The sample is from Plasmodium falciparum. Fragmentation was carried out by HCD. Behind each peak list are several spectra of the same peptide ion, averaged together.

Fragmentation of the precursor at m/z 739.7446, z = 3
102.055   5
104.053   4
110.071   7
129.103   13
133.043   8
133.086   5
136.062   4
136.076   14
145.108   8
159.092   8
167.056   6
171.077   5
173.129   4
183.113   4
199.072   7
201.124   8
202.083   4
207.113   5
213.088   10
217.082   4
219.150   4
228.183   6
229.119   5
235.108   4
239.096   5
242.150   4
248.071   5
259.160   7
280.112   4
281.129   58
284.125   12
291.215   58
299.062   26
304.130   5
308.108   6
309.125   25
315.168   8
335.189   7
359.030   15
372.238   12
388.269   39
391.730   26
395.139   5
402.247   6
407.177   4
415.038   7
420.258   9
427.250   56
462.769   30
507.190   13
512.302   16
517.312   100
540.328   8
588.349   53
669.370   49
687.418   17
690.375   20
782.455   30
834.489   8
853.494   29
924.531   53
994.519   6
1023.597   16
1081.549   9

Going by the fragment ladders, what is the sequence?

The precursor has m/z 739.7446 and charge 3+, which gives a neutral mass of 2216.212 Da.

Start at 19.018 (water plus a proton) and follow the y series from the C-terminus:
y1 291.215: +272.197 = K(+144.10)
y2 420.258: +129.043 = E
y3 517.312: +97.054 = P
y4 588.349: +71.037 = A
y5 687.418: +99.069 = V
y6 834.489: +147.071 = F
y(n) 994.519: +160.030 = a gap that fits C + G (order open)
y(n) 1081.549: +87.030 = S
Taking the last y ion from MH+ leaves 1135.67 = a gap (residues unknown)

b ladder, starting at 1.007 for a proton, read from the N-terminus:
b2 372.238: +371.231 = a gap that fits A + R, or L/I + N, or Q + V, after taking off the terminal +144.10 (order open)
b4 540.328: +168.090 = a gap that fits A + P (order open)
b5 669.370: +129.042 = E
b6 782.455: +113.085 = L/I
b7 853.494: +71.039 = A
b8 924.531: +71.037 = A
b9 1023.597: +99.066 = V

b 1023.597 plus y 1081.549 differs from the neutral mass plus two protons by 113.08 = L/I

So far the sequence reads (371.231 Da)(168.090 Da)ELAAVLS(160.030 Da)FVAPEK(itraq4), with masses in place of the unread parts. Any L could be I.

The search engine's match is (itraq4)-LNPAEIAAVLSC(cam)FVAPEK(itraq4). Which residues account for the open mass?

(itraq4)-LN accounts for the 371.231 gap (calc. 371.229).
PA accounts for the 168.090 gap (calc. 168.090).
C(cam) accounts for the 160.030 gap (calc. 160.031).
Whole peptide: calculated 2216.212 Da, measured 2216.212.

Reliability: 99%
Ion assignments: 102.055 [imm E] | 133.043 [imm C(cam)] | 145.108 [whole tag] | 173.129 [int(LS-CO)] | 183.113 [int(LS-H2O)] | 201.124 [int(LS)] | 242.150 [int(AAV)] | 248.071 [int(SC(cam))] | 259.160 [y3++] | 280.112 [int(C(cam)F-CO)] | 291.215 [y1+] | 308.108 [int(C(cam)F)] | 372.238 [b2+] | 395.139 [int(SC(cam)F)] | 402.247 [y2-H2O+] | 407.177 [int(C(cam)FV)] | 420.258 [y2+] | 517.312 [y3+] | 540.328 [b4+] | 588.349 [y4+] | 669.370 [b5+] | 687.418 [y5+] | 782.455 [b6+] | 834.489 [y6+] | 853.494 [b7+] | 924.531 [b8+] | 994.519 [y7+] | 1023.597 [b9+] | 1081.549 [y8+]